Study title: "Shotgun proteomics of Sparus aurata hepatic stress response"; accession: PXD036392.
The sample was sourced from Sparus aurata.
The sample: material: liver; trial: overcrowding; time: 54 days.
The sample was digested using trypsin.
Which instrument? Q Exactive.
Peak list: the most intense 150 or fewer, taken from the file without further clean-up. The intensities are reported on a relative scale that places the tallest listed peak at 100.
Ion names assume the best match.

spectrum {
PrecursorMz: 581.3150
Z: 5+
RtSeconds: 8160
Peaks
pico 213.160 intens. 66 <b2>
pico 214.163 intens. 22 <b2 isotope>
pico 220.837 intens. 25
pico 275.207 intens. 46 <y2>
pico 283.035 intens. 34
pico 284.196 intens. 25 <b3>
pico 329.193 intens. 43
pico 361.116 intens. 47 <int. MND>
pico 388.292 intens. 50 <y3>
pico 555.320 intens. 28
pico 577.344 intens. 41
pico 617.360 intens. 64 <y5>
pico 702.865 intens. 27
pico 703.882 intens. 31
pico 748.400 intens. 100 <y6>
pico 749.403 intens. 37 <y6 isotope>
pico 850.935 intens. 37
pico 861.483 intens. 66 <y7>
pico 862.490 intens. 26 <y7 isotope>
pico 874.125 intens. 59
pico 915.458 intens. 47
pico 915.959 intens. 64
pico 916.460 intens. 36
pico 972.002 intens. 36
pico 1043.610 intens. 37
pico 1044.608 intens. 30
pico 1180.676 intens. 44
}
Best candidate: VLAAGGRPIIGHLHPEMYEIMNDIKK
Est. probability: 90%
Elemental formula: C130H212N36O35S2
Error: +1.0 ppm
Intensity explained: 47%
Bond coverage: 7 of 25
Protein match: Alanine--glyoxylate aminotransferase (AGXT, A0A671UVS9)
Position in protein: 133-158